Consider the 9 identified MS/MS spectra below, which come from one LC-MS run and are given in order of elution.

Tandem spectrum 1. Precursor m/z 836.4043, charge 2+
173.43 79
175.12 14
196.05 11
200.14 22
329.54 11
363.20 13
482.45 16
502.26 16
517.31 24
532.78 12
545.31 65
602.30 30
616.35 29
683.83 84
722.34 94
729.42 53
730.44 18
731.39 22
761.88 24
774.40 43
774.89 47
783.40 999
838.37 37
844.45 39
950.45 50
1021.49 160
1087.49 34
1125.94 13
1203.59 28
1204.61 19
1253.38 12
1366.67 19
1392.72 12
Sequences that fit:
  [Acetyl]-AKYVM[Oxidation]ALDSGTTSNR (0.90)
Peak assignments: 175.12: y1, 722.34: b6, 950.45: b8, 1021.49: y10

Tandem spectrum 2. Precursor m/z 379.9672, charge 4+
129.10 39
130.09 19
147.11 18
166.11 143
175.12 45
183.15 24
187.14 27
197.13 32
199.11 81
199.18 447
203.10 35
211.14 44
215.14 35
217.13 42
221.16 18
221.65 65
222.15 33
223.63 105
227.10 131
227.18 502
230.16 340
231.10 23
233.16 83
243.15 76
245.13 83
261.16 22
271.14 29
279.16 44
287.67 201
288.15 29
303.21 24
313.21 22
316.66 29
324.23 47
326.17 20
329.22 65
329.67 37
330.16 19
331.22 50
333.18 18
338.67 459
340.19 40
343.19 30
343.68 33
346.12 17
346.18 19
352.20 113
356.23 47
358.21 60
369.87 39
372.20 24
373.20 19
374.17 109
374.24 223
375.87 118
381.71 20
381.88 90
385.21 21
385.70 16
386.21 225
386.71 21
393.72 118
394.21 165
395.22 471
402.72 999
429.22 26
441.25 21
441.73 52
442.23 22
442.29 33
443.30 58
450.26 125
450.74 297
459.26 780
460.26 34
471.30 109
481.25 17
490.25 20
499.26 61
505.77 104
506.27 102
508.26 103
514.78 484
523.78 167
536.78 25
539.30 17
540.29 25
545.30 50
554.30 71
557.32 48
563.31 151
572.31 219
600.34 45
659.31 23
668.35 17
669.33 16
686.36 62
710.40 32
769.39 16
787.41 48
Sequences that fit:
  LIFPELTEDRRK (0.99)
Protein's organism: [Clostridium] asparagiforme
Peak assignments: 129.10: y1-18, 130.09: y1-17, 147.11: y1, 187.14: internal LT-28, 197.13: internal LT-18, 199.11: internal PE-28, 199.18: a2, 203.10: internal TE-28, 215.14: internal LT, 217.13: internal FP-28, 221.65: y3-17^2, 227.10: internal PE, 227.18: b2, 230.16: y3^2, 231.10: internal TE, 233.16: internal IF-28, 245.13: internal FP, 261.16: internal IF, 279.16: y4-17^2, 287.67: y4^2, 303.21: y2, 313.21: internal RR, 340.19: internal PEL, 343.19: y5-18^2, 343.68: y5-17^2, 346.12: internal TED, 352.20: y5^2, 356.23: b3-18, 358.21: internal IFP, 374.17: internal FPE, 374.24: b3, 381.88: y9^3, 393.72: y6-18^2, 394.21: y6-17^2, 402.72: y6^2, 442.29: y3-17, 443.30: a4, 450.26: y7-18^2, 459.26: y7^2, 471.30: b4, 514.78: y8-18^2, 523.78: y8^2, 557.32: y4-17, 563.31: y9-18^2, 572.31: y9^2, 600.34: b5, 686.36: y5-17, 787.41: y6-17

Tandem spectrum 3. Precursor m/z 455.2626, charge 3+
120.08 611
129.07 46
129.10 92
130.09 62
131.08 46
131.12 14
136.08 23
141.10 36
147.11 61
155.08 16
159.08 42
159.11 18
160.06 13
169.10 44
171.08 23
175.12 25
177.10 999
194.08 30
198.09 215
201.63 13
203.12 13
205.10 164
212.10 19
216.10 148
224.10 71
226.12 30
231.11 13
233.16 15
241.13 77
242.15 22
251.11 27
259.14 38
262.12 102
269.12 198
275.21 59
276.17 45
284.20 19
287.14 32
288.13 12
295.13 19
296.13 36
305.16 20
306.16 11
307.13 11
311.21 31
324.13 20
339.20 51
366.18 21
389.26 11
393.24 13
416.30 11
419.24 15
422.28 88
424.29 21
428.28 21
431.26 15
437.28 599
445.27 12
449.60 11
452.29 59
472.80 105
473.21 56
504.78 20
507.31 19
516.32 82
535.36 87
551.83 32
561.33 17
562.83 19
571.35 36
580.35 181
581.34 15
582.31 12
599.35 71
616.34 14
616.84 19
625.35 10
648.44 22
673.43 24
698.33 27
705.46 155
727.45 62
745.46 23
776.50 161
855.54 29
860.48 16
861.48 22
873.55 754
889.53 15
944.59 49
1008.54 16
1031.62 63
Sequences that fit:
  GFGASAPAGLLFKK (0.99)
Protein's organism: Enterocloster hominis
Peak assignments: 120.08: immonium F, 129.07: internal GA, 129.10: y1-18, 130.09: y1-17, 131.08: internal AS-28, 141.10: internal AP-28, 147.11: y1, 159.08: internal AS, 169.10: internal AP, 177.10: a2, 198.09: internal GAS-18, 205.10: b2, 216.10: internal GAS, 226.12: internal PAG, 242.15: internal AGL, 262.12: b3, 275.21: y2, 276.17: internal FK, 284.20: internal GLL, 287.14: internal GASA, 339.20: internal PAGL, 389.26: internal LFK, 422.28: y3, 437.28: y8^2, 452.29: internal PAGLL, 472.80: y9^2, 473.21: b6-18, 507.31: y10-18^2, 516.32: y10^2, 535.36: y4, 551.83: y11^2, 580.35: y12^2, 599.35: internal PAGLLF, 648.44: y5, 698.33: b9-18, 705.46: y6, 776.50: y7, 873.55: y8, 944.59: y9, 1031.62: y10

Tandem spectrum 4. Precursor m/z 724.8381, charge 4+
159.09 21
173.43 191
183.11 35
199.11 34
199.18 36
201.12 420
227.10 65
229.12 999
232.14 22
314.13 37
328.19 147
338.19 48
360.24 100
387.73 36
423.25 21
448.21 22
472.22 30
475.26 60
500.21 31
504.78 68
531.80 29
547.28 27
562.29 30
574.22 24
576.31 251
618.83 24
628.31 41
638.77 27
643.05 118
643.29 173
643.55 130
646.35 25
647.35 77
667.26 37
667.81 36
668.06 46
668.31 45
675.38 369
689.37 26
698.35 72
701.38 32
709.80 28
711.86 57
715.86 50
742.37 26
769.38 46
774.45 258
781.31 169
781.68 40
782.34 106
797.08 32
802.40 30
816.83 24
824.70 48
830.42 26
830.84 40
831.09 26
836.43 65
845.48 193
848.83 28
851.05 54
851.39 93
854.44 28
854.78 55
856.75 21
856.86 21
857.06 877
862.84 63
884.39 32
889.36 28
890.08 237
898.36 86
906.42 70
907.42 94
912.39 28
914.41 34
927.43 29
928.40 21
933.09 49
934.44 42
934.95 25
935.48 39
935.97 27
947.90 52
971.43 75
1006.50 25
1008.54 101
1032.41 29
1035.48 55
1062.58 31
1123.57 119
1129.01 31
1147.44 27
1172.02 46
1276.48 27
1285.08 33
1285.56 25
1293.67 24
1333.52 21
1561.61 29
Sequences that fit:
  VEVPESWKNC[+58.0055]EDEGLDYAVVTDGRK (0.90)
Protein's organism: [Clostridium] asparagiforme
Peak assignments: 159.09: y4^3, 199.11: internal PE-28, 201.12: a2, 227.10: internal PE, 229.12: b2, 314.13: internal PES, 328.19: b3, 338.19: y6^2, 360.24: y3, 387.73: y7^2, 423.25: y8^2, 475.26: y4, 500.21: internal PESW, 504.78: y9^2, 562.29: y10^2, 576.31: y5, 618.83: y11^2, 628.31: internal PESWK, 643.05: y22^4, 643.29: y22^4+i, 643.55: y22^4+2i, 647.35: y12^2, 667.81: y23^4, 668.06: y23^4+i, 668.31: y23^4+2i, 675.38: y6, 711.86: y13^2, 769.38: y14^2, 774.45: y7, 824.70: y21^3, 830.84: b14^2, 845.48: y8, 857.06: y22^3, 890.08: y23^3, 914.41: y16^2, 933.09: y24^3, 971.43: y17^2, 1008.54: y9, 1035.48: y18^2, 1123.57: y10, 1172.02: y20^2, 1285.08: y22^2, 1293.67: y12

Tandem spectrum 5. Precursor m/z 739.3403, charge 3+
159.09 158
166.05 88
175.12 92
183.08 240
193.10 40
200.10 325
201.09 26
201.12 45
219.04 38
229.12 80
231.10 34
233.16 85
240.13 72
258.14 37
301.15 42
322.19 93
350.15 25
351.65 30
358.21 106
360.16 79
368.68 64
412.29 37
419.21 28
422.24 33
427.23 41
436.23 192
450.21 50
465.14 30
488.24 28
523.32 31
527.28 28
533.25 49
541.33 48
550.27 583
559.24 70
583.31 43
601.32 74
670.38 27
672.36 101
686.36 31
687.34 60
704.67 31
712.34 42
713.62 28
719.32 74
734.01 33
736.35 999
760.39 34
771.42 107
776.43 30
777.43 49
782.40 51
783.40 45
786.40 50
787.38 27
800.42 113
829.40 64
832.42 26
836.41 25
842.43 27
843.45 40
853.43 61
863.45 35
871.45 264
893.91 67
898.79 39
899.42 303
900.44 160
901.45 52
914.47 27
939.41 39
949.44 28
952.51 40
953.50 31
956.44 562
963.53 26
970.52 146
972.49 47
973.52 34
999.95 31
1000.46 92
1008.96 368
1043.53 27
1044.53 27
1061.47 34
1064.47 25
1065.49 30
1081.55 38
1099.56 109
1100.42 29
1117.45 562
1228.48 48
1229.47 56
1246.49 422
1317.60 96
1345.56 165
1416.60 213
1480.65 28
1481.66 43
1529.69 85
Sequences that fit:
  AQTEEKLAVEC[+58.0055]GYWNNFR (0.90)
Peak assignments: 159.09: immonium W, 175.12: y1, 183.08: b2-17, 200.10: b2, 201.12: internal VE-28, 219.04: internal C[+58.0055]G, 229.12: internal VE, 231.10: internal TE, 240.13: internal EK-18, 258.14: internal EK, 301.15: b3, 322.19: y2, 350.15: internal YW, 360.16: y5-17^2, 368.68: y5^2, 412.29: internal KLAV, 419.21: y3-17, 427.23: b8-18^2, 436.23: y3, 450.21: y6^2, 488.24: internal TEEK, 550.27: y4, 559.24: b5, 719.32: y5-17, 736.35: y5, 782.40: b7-18, 783.40: b7-17, 800.42: b7, 853.43: b8-18, 871.45: b8, 893.91: y14^2, 899.42: y6, 939.41: y7-17, 952.51: b9-18, 956.44: y7, 970.52: b9, 999.95: y16-18^2, 1008.96: y16^2, 1064.47: y17-17^2, 1081.55: b10-18, 1099.56: b10, 1100.42: y8-17, 1117.45: y8, 1228.48: y9-18, 1229.47: y9-17, 1246.49: y9, 1317.60: b12, 1345.56: y10, 1416.60: y11, 1480.65: b13, 1481.66: b13+i, 1529.69: y12

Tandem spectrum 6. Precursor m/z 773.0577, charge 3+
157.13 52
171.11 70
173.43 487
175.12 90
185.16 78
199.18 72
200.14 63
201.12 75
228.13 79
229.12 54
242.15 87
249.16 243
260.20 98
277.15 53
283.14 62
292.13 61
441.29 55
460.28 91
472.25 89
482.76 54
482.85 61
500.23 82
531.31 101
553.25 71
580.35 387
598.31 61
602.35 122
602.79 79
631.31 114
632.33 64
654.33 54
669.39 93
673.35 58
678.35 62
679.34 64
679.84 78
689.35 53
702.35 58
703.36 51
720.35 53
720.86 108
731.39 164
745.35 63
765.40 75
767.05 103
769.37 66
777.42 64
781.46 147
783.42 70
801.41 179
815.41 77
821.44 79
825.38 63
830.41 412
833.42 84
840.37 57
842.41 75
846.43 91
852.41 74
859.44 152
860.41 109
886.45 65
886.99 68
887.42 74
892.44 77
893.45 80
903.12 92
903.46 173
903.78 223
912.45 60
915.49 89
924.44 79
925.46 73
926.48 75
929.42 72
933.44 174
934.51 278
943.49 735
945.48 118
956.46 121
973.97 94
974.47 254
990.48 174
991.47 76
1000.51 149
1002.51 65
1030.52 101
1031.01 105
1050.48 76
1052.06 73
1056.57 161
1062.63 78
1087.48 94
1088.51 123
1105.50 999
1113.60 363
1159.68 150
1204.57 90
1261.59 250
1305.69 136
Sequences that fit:
  AAGLKDIC[+58.0055]IIGVDGSDEAAAEIK (0.90)
Protein's organism: Enterocloster hominis
Peak assignments: 171.11: internal GL, 201.12: internal DI-28, 229.12: internal DI, 242.15: internal AGL, 260.20: y2, 441.29: b5, 460.28: y4, 472.25: b9^2, 531.31: y5, 553.25: y11^2, 602.35: y6, 602.79: y12^2, 631.31: y13^2, 669.39: b7, 731.39: y7, 767.05: prec-18^3, 830.41: b8, 846.43: y8, 915.49: a9, 925.46: b9-18, 926.48: b9-17, 933.44: y9, 943.49: b9, 956.46: b20-17^2, 990.48: y10, 1056.57: b10, 1087.48: y11-18, 1105.50: y11, 1113.60: b11, 1204.57: y12, 1261.59: y13

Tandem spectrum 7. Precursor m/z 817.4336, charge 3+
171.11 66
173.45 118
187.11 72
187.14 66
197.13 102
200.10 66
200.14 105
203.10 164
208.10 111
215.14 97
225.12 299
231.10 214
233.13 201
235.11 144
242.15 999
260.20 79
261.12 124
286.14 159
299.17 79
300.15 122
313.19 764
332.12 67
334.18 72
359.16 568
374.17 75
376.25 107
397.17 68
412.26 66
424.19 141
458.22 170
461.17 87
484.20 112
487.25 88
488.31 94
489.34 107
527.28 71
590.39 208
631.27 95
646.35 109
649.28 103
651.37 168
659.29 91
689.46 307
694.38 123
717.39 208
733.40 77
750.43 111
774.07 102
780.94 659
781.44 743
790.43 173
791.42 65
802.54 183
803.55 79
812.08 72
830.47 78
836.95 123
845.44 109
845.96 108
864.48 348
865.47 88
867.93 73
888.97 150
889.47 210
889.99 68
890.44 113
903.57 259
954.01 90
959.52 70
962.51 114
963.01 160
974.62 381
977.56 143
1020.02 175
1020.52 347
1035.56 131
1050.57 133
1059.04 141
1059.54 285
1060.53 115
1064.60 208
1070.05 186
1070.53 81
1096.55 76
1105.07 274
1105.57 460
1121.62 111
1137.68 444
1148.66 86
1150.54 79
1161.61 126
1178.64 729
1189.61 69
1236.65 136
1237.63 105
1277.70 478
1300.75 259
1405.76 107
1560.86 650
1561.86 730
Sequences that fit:
  LQAVDFSEPYYYATIVTLTKK (0.99)
Protein's organism: [Clostridium] asparagiforme
Peak assignments: 225.12: b2-17, 242.15: b2, 286.14: internal AVD, 299.17: internal QAV, 313.19: b3, 376.25: y3, 412.26: b4, 424.19: internal PYY, 489.34: y4, 527.28: b5, 590.39: y5, 689.46: y6, 780.94: y13^2, 781.44: y13^2+i, 802.54: y7, 836.95: y14-17^2, 888.97: y15^2, 889.47: y15^2+i, 962.51: y16^2, 963.01: y16^2+i, 974.62: y9, 1020.02: y17^2, 1020.52: y17^2+i, 1105.07: y19^2, 1105.57: y19^2+i, 1137.68: y10, 1150.54: b10, 1300.75: y11, 1560.86: y13, 1561.86: y13+i

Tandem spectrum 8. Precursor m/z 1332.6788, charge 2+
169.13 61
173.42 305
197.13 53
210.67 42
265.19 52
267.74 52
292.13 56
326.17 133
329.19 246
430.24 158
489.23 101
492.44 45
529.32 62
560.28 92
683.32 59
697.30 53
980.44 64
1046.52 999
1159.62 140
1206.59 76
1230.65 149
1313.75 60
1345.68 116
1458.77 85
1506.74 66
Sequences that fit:
  LLPVEYAYQELDALPAGYEVTPGR (0.90)
Protein's organism: Enterocloster hominis
Peak assignments: 169.13: internal PV-28, 197.13: internal PV, 292.13: internal YQ, 326.17: internal PVE, 329.19: y3, 430.24: y4, 489.23: internal PVEY, 529.32: y5, 1046.52: y10, 1159.62: y11, 1206.59: b10, 1230.65: y12, 1345.68: y13, 1458.77: y14

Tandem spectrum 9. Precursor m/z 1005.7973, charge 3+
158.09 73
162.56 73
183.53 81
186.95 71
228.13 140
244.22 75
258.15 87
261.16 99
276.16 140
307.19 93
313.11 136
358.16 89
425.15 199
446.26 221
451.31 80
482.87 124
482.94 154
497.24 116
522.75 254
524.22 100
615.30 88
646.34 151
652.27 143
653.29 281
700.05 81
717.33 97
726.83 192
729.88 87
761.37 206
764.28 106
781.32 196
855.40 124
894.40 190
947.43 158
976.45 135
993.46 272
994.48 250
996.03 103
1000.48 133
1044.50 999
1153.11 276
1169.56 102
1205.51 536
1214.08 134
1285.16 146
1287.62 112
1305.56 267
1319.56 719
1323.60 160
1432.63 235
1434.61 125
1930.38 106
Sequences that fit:
  YNM[+15.9949]VQELVDGGTFLLNC[+58.0055]PWDAEGLEK (0.90)
Protein's organism: [Clostridium] asparagiforme
Peak assignments: 228.13: internal VQ, 258.15: y2-18, 276.16: y2, 425.15: b3, 446.26: y4, 522.75: y9^2, 524.22: b4, 646.34: y6, 652.27: b5, 761.37: y7, 764.28: b6-17, 781.32: b6, 894.40: b7, 947.43: y8, 976.45: b8-17, 993.46: b8, 1044.50: y9, 1205.51: y10, 1287.62: y23-17^2, 1305.56: b12-18, 1319.56: y11, 1323.60: b12, 1432.63: y12

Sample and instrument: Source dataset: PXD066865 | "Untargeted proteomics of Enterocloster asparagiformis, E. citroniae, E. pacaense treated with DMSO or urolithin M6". Sample details: material: cell lysate; treatment: vehicle (DMSO); time: 4 h. Protease: trypsin. The instrument in this experiment was Orbitrap Fusion.